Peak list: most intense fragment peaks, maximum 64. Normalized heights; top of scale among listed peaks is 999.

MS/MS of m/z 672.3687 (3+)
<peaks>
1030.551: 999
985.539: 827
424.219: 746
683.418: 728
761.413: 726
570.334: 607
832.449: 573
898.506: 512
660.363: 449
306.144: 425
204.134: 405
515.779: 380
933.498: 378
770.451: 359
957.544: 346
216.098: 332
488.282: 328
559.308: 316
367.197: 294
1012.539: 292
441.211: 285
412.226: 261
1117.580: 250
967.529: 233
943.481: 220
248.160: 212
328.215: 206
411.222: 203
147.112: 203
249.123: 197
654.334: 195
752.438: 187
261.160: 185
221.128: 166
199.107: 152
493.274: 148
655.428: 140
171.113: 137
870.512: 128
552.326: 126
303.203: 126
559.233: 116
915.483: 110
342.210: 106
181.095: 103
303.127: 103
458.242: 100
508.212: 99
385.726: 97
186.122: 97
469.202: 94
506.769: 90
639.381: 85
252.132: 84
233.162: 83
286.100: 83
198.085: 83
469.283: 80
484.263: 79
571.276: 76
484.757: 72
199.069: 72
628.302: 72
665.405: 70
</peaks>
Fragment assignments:
y_1 147.112
PT-CO internal 171.113
PT-H2O internal 181.095
NT-H2O internal 198.085
PT internal 199.107
NT internal 216.098
SQS internal 303.127
y_3 303.203
b_6++ 342.210
b_7++ 385.726
y_10-H2O++ 458.242
b_4 469.283
b_9-H2O++ 484.263
b_9-NH3++ 484.757
y_5 488.282
b_9++ 493.274
y_11-H2O++ 506.769
y_11++ 515.779
b_5-H2O 552.326
b_5 570.334
y_7 660.363
b_6-H2O 665.405
b_6 683.418
b_7-H2O 752.438
y_8 761.413
b_7 770.451
y_9 832.449
a_8 870.512
b_8 898.506
y_10-H2O 915.483
y_10 933.498
a_9 957.544
b_9-H2O 967.529
b_9 985.539
y_11-H2O 1012.539
y_11 1030.551
y_12 1117.580
Best match: VRVNTISQSPTATTAGQGVK
Probability correct: 98%
Modified residues: none | Formula: C84H147N27O30 | Explained intensity: 66% | Cleavages seen: 13 of 19 | Neutral mass: 2014.084 Da | Residues the ladder does not order: V1-N4, T14-A15, G16-Q17, G18-V19

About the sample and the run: Sample organism: Maribacter sp. MAR_2009_72. The sample: strain: MAR_2009_72 (DSM 29384); material: cells; medium: HaHa_100V with 0.3 g/L casamino acids; treatment: galactose; dose: 2 g/L; time: harvest at OD600 0.25. The protein sample was treated with trypsin for digestion. The fragmentation method was HCD, and the measurements were made on Q Exactive HF.